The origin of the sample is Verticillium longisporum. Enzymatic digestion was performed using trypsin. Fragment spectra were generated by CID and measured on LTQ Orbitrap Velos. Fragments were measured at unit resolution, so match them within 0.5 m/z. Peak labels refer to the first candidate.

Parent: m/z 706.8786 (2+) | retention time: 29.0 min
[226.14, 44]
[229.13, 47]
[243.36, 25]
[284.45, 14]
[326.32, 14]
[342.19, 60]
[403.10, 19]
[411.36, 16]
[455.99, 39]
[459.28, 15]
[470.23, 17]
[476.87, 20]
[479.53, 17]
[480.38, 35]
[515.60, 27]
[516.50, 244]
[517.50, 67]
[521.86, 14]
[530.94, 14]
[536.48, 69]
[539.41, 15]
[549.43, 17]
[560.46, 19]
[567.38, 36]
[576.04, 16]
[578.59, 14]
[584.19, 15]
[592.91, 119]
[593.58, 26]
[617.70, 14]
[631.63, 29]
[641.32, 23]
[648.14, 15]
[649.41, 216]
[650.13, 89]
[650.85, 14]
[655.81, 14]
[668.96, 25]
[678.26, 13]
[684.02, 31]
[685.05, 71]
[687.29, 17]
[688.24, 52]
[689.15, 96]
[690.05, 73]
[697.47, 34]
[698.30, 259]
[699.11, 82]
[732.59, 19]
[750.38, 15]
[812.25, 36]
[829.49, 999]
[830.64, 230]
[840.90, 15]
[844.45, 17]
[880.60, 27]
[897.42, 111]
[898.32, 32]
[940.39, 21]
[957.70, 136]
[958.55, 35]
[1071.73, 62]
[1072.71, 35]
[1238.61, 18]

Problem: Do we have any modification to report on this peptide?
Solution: Nope.

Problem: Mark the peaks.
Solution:
* 829.49 = y_7
* 516.50 = y_4
* 830.64 = y_7 M+1
* 649.41 = y_11^2
* 957.70 = y_8
* 592.91 = y_10^2
* 897.42 = b_8
* 536.48 = y_9^2
* 517.50 = y_4 M+1
* 1071.73 = y_9
* 342.19 = b_3
* 229.13 = b_2
* 567.38 = b_5-NH3
* 958.55 = y_8 M+1
* 1072.71 = y_9 M+1
* 898.32 = b_8 M+1
* 880.60 = b_8-NH3
* 940.39 = y_8-NH3

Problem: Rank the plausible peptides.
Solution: DLLNKPTDLNNR, 99%